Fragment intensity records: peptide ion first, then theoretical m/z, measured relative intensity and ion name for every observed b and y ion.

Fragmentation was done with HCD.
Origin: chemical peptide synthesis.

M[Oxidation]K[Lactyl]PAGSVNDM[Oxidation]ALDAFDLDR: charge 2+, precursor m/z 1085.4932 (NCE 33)
736.362	1.000 y6
348.159	0.671 b2
403.230	0.629 y3
175.119	0.549 y1
851.389	0.398 y7
1035.510	0.329 y9
964.473	0.300 y8
1411.616	0.231 y12
518.257	0.216 y4
518.259	0.216 y9(2+)
665.325	0.212 y5
1822.828	0.192 y17
911.917	0.181 y17(2+)
445.212	0.179 b3
1182.546	0.159 y10
1297.573	0.104 y11
290.146	0.104 y2
1654.738	0.096 y15
516.249	0.083 b4
1510.684	0.081 y13
1597.716	0.059 y14
1725.775	0.035 y16
573.270	0.029 b5
660.302	0.028 b6

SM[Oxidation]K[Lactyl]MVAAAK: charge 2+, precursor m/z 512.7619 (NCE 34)
790.449	1.000 y7
590.333	0.358 y6
360.224	0.264 y4
147.113	0.258 y1
459.293	0.252 y5
435.191	0.210 b3
218.150	0.199 y2
235.075	0.189 b2
289.187	0.167 y3
469.246	0.060 y8(2+)
566.231	0.059 b4
395.728	0.053 y7(2+)
665.300	0.024 b5
807.374	0.021 b7

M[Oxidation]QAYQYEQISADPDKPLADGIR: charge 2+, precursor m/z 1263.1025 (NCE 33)
1081.600	1.000 y10
345.224	0.619 y3
869.520	0.550 y8
1354.696	0.394 y13
741.425	0.375 y7
347.138	0.326 b3
175.119	0.246 y1
276.101	0.245 b2
510.202	0.151 b4
1125.556	0.120 y20(2+)
638.260	0.118 b5
1196.627	0.109 y11

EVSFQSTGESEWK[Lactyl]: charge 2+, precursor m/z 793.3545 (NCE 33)
995.432	1.000 y8
908.400	0.459 y7
229.118	0.382 b2
836.378	0.377 b8
807.352	0.342 y6
1357.591	0.323 y11
1123.490	0.280 y9
779.357	0.241 b7
1270.559	0.207 y10
621.288	0.171 y4
316.150	0.149 b3
678.309	0.081 b6

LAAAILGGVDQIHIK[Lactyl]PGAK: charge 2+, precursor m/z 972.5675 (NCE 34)
327.203	1.000 b4
372.224	0.693 y4
256.166	0.668 b3
1391.764	0.617 y13
1504.848	0.354 y14
572.340	0.350 y5
440.287	0.282 b5
185.128	0.228 b2
822.483	0.208 y7
1259.711	0.150 b13
147.113	0.147 y1
218.150	0.140 y2
1063.626	0.132 y9
1334.743	0.131 y12
1178.653	0.129 y10
1572.911	0.107 b15
275.171	0.102 y3
685.424	0.096 y6
1372.795	0.084 b14
696.386	0.067 y13(2+)